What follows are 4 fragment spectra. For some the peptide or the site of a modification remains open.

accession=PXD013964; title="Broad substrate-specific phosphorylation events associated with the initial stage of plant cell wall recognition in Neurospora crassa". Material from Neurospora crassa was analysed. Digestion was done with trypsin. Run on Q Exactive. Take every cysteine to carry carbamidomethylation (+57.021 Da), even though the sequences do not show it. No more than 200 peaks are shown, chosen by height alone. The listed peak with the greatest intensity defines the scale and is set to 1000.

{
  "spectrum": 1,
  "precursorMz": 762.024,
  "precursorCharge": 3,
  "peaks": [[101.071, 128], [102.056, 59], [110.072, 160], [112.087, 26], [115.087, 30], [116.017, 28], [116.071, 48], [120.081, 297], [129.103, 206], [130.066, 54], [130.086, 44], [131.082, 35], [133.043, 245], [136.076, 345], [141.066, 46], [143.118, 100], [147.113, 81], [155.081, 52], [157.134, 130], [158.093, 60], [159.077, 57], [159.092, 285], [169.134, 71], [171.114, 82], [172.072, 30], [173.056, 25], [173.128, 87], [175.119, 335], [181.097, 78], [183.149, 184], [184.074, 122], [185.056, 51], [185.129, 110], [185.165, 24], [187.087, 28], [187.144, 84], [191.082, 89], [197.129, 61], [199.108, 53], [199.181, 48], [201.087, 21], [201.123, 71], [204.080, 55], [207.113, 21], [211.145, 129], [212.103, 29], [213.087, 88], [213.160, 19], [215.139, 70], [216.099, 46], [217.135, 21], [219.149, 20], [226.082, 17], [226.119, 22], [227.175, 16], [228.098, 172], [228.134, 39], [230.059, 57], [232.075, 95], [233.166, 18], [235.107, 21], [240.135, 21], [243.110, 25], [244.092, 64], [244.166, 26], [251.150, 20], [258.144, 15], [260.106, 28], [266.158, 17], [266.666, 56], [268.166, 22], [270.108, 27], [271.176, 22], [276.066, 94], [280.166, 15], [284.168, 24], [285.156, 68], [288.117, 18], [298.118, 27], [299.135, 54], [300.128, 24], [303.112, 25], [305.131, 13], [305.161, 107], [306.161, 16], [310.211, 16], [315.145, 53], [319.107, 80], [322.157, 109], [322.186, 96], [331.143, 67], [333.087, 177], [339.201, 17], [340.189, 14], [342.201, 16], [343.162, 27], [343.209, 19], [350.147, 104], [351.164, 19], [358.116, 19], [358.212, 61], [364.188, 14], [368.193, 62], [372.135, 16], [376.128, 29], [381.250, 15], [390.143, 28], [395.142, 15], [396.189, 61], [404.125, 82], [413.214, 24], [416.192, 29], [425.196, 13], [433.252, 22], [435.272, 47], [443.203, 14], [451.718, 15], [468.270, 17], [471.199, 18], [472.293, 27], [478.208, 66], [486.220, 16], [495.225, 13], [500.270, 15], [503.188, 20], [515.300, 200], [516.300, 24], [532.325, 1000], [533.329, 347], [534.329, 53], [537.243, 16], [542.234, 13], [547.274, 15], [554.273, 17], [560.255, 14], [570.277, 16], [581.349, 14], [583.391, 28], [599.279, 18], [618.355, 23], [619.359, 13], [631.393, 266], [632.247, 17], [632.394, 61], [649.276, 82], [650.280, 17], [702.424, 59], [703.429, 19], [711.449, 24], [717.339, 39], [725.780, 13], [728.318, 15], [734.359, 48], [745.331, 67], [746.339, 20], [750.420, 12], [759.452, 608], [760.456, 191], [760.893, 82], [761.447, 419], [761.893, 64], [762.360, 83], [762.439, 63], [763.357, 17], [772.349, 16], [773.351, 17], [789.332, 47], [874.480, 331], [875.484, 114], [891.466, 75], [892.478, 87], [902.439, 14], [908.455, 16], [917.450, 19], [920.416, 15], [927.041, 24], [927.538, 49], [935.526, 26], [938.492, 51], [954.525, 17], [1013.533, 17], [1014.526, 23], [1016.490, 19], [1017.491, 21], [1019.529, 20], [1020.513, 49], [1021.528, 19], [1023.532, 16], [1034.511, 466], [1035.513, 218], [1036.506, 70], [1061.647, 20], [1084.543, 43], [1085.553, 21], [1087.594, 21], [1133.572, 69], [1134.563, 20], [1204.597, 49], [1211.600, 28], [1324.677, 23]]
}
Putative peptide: YWQNGISACAVCDGAVPIFR (very strong, 99%)
Mods: only the fixed ones
Monoisotopic mass: 2283.0565 Da
Bond coverage: 13 of 19
Protein match: Thioredoxin reductase (cys-9, P51978)
Residues: 132-151
Order taken from the database: Y1-W2, N4-G5, I6-A10
Annotated peaks:
- y4, 532.325
- y7, 759.452
- y9, 1034.511
- y4 isotope, 533.329
- immonium Y, 136.076
- y1, 175.119
- y8, 874.480
- immonium F, 120.081
- immonium W, 159.092
- y5, 631.393
- immonium C(cam), 133.043
- y9 isotope, 1035.513
- y4-NH3, 515.300
- y7 isotope, 760.456
- int PI-CO, 183.149
- int CDG, 333.087
- int PI, 211.145
- immonium Q, 101.071
- y8 isotope, 875.484
- a2, 322.157
- y2-NH3, 305.161
- b2, 350.147
- int GI-CO, 143.118
- y2, 322.186
- int AC, 232.075
- int CD, 276.066
- int IS-CO, 173.128
- int CDGA, 404.125
- int GI, 171.114
- b5, 649.276
- int SAC, 319.107
- int VP-CO, 169.134
- int IS, 201.123
- y10, 1133.572
- int NGI, 285.156
- b6-NH3, 745.331
- int CAV, 331.143
- b3, 478.208
- int DGA, 244.092
- int PIF, 358.212
- int VP, 197.129
- y5 isotope, 632.394
- y1-NH3, 158.093
- y6, 702.424
- int SA, 159.077
- y4 2+, 266.666
- int AC-CO, 204.080
- y4 2nd isotope, 534.329
- int WQ, 315.145
- y3, 435.272
- int SA-H2O, 141.066
- int GAV, 228.134
- int SA-CO, 131.082
- int NG, 172.072
- int SACA, 390.143
- int VC, 260.106
- int DGAV, 343.162
- immonium R-NH3, 112.087
- int ACA, 303.112
- int QN, 243.110
- int DG, 173.056
- int QNG, 300.128
- y4-NH3 isotope, 516.300
- int QNGI, 413.214
- int AVP, 268.166
- int GIS-H2O, 240.135
- y9-NH3, 1017.491
- b6-NH3 isotope, 746.339
- y6-NH3 2+, 343.209
- y9-H2O, 1016.490
- y6 isotope, 703.429
- b5-NH3, 632.247
- b5 isotope, 650.280
- int VPI, 310.211
- y2-NH3 isotope, 306.161
- int GIS, 258.144
- int AVPI, 381.250

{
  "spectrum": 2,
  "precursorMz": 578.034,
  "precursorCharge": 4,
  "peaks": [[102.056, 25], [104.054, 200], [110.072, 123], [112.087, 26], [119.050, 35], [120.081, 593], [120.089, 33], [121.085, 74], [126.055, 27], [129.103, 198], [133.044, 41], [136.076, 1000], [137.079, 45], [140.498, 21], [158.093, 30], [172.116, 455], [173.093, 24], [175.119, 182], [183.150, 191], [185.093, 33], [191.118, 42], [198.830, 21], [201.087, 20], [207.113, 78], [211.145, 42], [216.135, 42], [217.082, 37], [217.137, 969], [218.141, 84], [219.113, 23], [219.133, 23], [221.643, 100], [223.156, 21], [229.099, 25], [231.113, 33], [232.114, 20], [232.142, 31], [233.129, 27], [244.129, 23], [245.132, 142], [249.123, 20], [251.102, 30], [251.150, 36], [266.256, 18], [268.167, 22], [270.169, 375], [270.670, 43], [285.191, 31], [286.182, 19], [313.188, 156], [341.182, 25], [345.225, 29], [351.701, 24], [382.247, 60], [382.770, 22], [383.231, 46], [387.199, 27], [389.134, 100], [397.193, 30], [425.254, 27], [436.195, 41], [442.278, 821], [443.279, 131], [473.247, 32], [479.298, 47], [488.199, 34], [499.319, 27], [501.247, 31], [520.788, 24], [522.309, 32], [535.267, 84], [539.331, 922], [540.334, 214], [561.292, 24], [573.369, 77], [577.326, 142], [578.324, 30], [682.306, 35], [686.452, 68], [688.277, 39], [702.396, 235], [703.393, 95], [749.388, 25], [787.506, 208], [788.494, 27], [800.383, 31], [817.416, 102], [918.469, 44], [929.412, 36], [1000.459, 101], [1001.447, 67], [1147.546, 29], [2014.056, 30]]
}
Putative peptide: MIPSKPMCVEAFTDYPPLGR (strong, 90%)
Mods: only the fixed ones
Monoisotopic mass: 2308.1054 Da
Bond coverage: 9 of 19
Protein match: Elongation factor 1-alpha (tef-1, Q01372)
Residues: 403-422
Order taken from the database: M1-I2, P3-F12
Annotated peaks:
- immonium Y, 136.076
- a2, 217.137
- y5, 539.331
- y4, 442.278
- immonium F, 120.081
- y5 2+, 270.169
- y6, 702.396
- y5 isotope, 540.334
- immonium M, 104.054
- int IP-CO, 183.150
- y1, 175.119
- int PSK, 313.188
- b2, 245.132
- y4 isotope, 443.279
- y7, 817.416
- y4 2+, 221.643
- int PMC, 389.134
- y6 isotope, 703.393
- a2 isotope, 218.141
- immonium F isotope, 121.085
- immonium Y isotope, 137.079
- y8, 918.469
- y5 2+ isotope, 270.670
- int IP, 211.145
- int SK, 216.135
- int AF-CO, 191.118
- immonium C(cam), 133.044
- int PMCVEA, 688.277
- int TD, 217.082
- int PMCV, 488.199
- int FT-H2O, 231.113
- int PS, 185.093
- y5-NH3, 522.309
- y2, 232.142
- y1-NH3, 158.093
- y3, 345.225
- y4-NH3, 425.254
- immonium R-NH3, 112.087
- immonium E, 102.056
- int PM, 229.099
- y6 2+, 351.701
- int EA-CO, 173.093
- int AF, 219.113
- int PLG, 268.167
- int EA, 201.087
- int FT, 249.123

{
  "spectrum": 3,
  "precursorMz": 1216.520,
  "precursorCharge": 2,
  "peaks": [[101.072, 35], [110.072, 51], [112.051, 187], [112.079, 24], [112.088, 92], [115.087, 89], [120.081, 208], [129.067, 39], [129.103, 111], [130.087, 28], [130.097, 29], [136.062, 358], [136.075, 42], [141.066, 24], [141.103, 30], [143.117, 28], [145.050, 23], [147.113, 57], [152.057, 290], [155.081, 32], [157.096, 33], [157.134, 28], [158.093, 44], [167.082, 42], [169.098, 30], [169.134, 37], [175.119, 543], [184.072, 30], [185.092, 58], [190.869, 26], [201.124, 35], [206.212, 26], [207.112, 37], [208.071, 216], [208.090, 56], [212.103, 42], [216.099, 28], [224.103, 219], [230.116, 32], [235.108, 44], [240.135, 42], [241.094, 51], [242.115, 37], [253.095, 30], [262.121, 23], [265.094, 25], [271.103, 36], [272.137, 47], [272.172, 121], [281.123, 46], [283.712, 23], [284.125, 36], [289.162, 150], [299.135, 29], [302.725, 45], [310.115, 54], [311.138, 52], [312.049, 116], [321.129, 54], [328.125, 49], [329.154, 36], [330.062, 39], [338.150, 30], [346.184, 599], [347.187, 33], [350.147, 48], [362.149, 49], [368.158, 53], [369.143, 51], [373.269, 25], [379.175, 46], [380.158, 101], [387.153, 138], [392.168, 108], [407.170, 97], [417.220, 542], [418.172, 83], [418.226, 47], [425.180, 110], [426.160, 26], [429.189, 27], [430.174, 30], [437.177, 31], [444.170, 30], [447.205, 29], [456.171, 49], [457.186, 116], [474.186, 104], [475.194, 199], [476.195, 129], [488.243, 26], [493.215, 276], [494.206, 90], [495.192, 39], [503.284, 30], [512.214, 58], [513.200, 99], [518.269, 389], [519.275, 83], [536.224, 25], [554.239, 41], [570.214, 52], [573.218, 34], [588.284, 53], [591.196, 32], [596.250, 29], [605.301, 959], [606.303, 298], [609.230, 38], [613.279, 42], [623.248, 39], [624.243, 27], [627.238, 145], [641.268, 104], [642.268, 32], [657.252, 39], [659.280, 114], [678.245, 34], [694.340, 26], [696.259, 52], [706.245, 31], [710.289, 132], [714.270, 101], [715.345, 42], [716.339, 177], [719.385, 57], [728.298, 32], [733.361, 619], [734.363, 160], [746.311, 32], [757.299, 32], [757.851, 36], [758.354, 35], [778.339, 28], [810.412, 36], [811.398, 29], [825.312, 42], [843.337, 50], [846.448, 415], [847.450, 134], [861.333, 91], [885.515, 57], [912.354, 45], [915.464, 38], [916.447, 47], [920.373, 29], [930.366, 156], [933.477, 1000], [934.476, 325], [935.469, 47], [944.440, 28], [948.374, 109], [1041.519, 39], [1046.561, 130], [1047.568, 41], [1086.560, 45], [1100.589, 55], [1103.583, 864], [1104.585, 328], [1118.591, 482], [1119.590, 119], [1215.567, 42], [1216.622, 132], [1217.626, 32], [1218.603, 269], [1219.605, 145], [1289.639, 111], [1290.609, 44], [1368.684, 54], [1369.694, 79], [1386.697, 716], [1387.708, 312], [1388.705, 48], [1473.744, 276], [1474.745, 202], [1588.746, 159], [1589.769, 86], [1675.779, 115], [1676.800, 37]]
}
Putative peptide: FSGGS[Phospho]GPSSDSPADGLSLQSTAGNR (moderate, 75%) or FSGGSGPS[Phospho]SDSPADGLSLQSTAGNR (very weak, 15%)
Protein match: MAP kinase activator (NCU06593, Q7S9S2)
Residues: 430-454
Annotated peaks (top candidate):
- y9, 933.477
- y6, 605.301
- y11, 1103.583
- y14, 1386.697
- y7, 733.361
- y3, 346.184
- y1, 175.119
- y4, 417.220
- y8, 846.448
- y5, 518.269
- y11 isotope, 1104.585
- y9 isotope, 934.476
- y14 isotope, 1387.708
- y6 isotope, 606.303
- y15, 1473.744
- y12, 1218.603
- int GPS-H2O, 224.103
- immonium F, 120.081
- y15 isotope, 1474.745
- b6-H3PO4, 475.194
- y7-NH3, 716.339
- y7 isotope, 734.363
- y16, 1588.746
- y2, 289.162
- y12 isotope, 1219.605
- int PSSD, 387.153
- y8 isotope, 847.450
- y10, 1046.561
- b6-H3PO4 isotope, 476.195
- y17, 1675.779
- b8-H3PO4, 659.280
- y13, 1289.639
- b11-H3PO4, 948.374
- int PSSDS, 474.186
- immonium R-NH3, 112.088
- b10-H3PO4, 861.333
- y5 isotope, 519.275
- b5-H3PO4, 418.172
- y14-H2O isotope, 1369.694
- int PS, 185.092
- y14-H2O, 1368.684
- y14 2nd isotope, 1388.705
- y9-NH3, 916.447
- y2-NH3, 272.137
- y4 isotope, 418.226
- y11-NH3, 1086.560
- b2, 235.108
- y1-NH3, 158.093
- y7-H2O, 715.345
- int PS-H2O, 167.082
- int TAG-H2O, 212.103
- y10 isotope, 1047.568
- int AG, 129.067
- y9-H2O, 915.464
- int GPS, 242.115
- a2, 207.112
- y3-NH3, 329.154
- int PAD, 284.125
- immonium Q, 101.072
- int LS, 201.124
- int PS-CO, 157.096
- y3 isotope, 347.187
- b9-H3PO4, 746.311
- int GP, 155.081
- int TAG, 230.116
- int PA-CO, 141.103
- int PA, 169.098
- int QS, 216.099

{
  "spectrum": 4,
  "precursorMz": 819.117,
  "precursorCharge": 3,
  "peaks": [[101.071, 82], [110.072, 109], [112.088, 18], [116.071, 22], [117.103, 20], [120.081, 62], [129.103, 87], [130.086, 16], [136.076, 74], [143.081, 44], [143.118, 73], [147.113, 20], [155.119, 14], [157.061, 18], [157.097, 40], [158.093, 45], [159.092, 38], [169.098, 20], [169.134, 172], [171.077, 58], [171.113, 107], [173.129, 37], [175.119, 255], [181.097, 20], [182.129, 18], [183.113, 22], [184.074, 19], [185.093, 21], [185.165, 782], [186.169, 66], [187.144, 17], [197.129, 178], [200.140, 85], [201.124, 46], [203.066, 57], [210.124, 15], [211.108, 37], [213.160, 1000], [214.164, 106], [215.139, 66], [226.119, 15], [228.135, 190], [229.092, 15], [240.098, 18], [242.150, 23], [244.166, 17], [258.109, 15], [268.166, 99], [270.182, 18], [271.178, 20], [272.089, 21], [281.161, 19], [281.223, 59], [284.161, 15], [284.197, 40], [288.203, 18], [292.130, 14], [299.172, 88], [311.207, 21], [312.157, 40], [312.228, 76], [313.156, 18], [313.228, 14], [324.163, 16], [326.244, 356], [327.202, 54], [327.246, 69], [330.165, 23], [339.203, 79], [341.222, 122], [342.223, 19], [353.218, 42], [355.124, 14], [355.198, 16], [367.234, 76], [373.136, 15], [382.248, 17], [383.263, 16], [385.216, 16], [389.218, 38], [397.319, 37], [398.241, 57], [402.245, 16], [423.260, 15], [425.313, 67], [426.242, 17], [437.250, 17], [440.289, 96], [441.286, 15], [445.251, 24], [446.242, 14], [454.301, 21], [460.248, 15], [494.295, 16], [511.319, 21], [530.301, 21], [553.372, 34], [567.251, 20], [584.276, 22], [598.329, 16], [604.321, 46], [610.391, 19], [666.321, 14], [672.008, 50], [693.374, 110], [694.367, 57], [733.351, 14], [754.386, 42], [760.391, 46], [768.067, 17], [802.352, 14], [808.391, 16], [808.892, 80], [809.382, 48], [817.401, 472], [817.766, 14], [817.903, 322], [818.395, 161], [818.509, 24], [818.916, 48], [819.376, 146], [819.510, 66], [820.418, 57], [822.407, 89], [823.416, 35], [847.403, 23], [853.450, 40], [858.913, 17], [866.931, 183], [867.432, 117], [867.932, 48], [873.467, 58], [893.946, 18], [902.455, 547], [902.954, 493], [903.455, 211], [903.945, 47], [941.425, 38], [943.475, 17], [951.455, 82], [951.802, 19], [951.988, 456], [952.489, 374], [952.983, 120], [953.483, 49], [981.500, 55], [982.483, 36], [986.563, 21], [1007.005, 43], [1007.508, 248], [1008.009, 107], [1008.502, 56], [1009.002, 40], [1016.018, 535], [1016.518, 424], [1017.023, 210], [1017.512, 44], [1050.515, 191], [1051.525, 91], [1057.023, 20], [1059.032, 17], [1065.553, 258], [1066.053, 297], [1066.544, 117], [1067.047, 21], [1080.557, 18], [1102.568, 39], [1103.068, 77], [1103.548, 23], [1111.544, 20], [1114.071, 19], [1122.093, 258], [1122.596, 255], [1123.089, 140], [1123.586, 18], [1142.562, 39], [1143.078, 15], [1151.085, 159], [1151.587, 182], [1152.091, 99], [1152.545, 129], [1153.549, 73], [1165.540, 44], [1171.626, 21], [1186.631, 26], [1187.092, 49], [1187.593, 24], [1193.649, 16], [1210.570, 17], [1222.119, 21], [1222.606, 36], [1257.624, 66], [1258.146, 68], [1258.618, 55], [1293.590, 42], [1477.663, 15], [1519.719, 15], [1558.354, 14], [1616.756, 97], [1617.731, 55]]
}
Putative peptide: IVLVQVAVPSRQDVEEYQNLR (very strong, 99%)
Mods: none
Monoisotopic mass: 2454.3231 Da
Bond coverage: 17 of 20
Protein match: Trehalose-6-phosphate synthase (NCU09715, Q7S2R1)
Residues: 314-334
Order taken from the database: P9-Q12
Annotated peaks:
- b2, 213.160
- a2, 185.165
- y15 2+, 902.455
- y17 2+, 1016.018
- y15 2+ isotope, 902.954
- y13 2+, 817.401
- y16 2+, 951.988
- y17 2+ isotope, 1016.518
- y16 2+ isotope, 952.489
- b3, 326.244
- y13 2+ isotope, 817.903
- y18 2+ isotope, 1066.053
- y18 2+, 1065.553
- y19 2+, 1122.093
- y19 2+ isotope, 1122.596
- y1, 175.119
- y17-NH3 2+, 1007.508
- y15 2+ 2nd isotope, 903.455
- y17 2+ 2nd isotope, 1017.023
- y8, 1050.515
- int VQ, 228.135
- y14 2+, 866.931
- int VP, 197.129
- int VP-CO, 169.134
- y19 2+ 2nd isotope, 1123.089
- y16 2+ 2nd isotope, 952.983
- y14 2+ isotope, 867.432
- y5, 693.374
- int VA, 171.113
- y17-NH3 2+ isotope, 1008.009
- b2 isotope, 214.164
- int AVP, 268.166
- y13-NH3, 1616.756
- int VLVQ, 440.289
- y8 isotope, 1051.525
- y6, 822.407
- int QVA, 299.172
- int VQ-CO, 200.140
- immonium Q, 101.071
- y7, 951.455
- y13-NH3 2+, 808.892
- int VAVP, 367.234
- int VLV, 312.228
- immonium Y, 136.076
- int VA-CO, 143.118
- b3 isotope, 327.246
- b4, 425.313
- a2 isotope, 186.169
- b16-NH3 2+, 873.467
- int VQVA, 398.241
- y17-NH3 2+ 2nd isotope, 1008.502
- int VQV, 327.202
- y16 2+ 3rd isotope, 953.483
- y14 2+ 2nd isotope, 867.932
- y1-NH3, 158.093
- y9, 1165.540
- y17-H2O 2+, 1007.005
- y17-NH3 2+ 3rd isotope, 1009.002
- int PS-CO, 157.097
- a4, 397.319
- y6 isotope, 823.416
- b5, 553.372
- int PSRQD, 584.276
- int PS, 185.093
- y4, 530.301
- y20 2+, 1171.626
- y2-NH3, 271.178
- int VAV, 270.182
- y19 2+ 3rd isotope, 1123.586
- y15-NH3 2+, 893.946
- immonium R-NH3, 112.088
- y2, 288.203
- y16-NH3 2+, 943.475
- int AVPS, 355.198
- y3, 402.245
- y3-NH3, 385.216
- y13-H2O 2+, 808.391
- int VPS, 284.161
- y12-NH3, 1519.719
- int VLV isotope, 313.228
- int YQ, 292.130